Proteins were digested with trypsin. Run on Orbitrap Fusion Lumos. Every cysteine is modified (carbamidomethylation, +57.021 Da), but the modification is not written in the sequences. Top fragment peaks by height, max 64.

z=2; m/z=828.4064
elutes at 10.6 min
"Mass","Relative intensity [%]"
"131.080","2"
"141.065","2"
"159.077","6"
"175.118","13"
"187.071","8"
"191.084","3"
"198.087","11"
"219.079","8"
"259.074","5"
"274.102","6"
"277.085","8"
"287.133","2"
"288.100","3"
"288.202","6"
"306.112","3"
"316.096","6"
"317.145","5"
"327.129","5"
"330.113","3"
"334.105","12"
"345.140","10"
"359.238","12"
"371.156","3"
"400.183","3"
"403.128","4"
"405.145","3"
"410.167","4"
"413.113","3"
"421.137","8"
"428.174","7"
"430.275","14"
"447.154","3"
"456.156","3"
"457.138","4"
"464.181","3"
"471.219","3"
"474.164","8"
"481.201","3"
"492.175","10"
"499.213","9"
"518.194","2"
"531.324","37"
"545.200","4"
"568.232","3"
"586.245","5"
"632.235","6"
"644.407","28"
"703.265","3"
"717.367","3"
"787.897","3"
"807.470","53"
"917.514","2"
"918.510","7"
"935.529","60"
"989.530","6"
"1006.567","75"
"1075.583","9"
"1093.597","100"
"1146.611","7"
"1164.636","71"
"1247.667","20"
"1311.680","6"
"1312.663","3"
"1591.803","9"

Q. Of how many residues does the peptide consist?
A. Its length is 16 residues.

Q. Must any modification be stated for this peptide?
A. Yes. Modification(s): oxidation on M5.

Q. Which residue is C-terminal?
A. R, arginine.

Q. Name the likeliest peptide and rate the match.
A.
  ASGEM[Oxidation]ASAQYITAALR	very strong

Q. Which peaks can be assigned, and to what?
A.
131.080 a2
141.065 b2-H2O
159.077 b2
175.118 y1
187.071 internal GE
191.084 internal M[Oxidation]A-CO
198.087 b3-H2O
219.079 internal M[Oxidation]A
259.074 internal EM[Oxidation]-H2O
274.102 internal SGE
277.085 internal EM[Oxidation]
287.133 internal SAQ
288.100 internal M[Oxidation]AS-H2O
288.202 y2
306.112 internal M[Oxidation]AS
316.096 internal GEM[Oxidation]-H2O
317.145 a4
327.129 b4-H2O
334.105 internal GEM[Oxidation]
345.140 b4
359.238 y3
405.145 internal GEM[Oxidation]A
421.137 internal SGEM[Oxidation]
428.174 b5-CH4SO
430.275 y4
464.181 a5
474.164 b5-H2O
492.175 b5
499.213 b6-CH4SO
531.324 y5
545.200 b6-H2O
586.245 b7-CH4SO
632.235 b7-H2O
644.407 y6
703.265 b8-H2O
807.470 y7
917.514 y8-H2O
918.510 y8-NH3
935.529 y8
989.530 y9-NH3
1006.567 y9
1075.583 y10-H2O
1093.597 y10
1164.636 y11
1247.667 y12-CH4SO
1311.680 y12

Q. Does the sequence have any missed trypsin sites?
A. No missed sites.

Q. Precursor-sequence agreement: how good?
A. Calculated m/z 828.4065 implies an error of -0.1 ppm.

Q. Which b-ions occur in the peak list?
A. b2, b4 and b5.

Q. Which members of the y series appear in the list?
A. y1, y2, y3, y4, y5, y6, y7, y8, y9, y10, y11 and y12.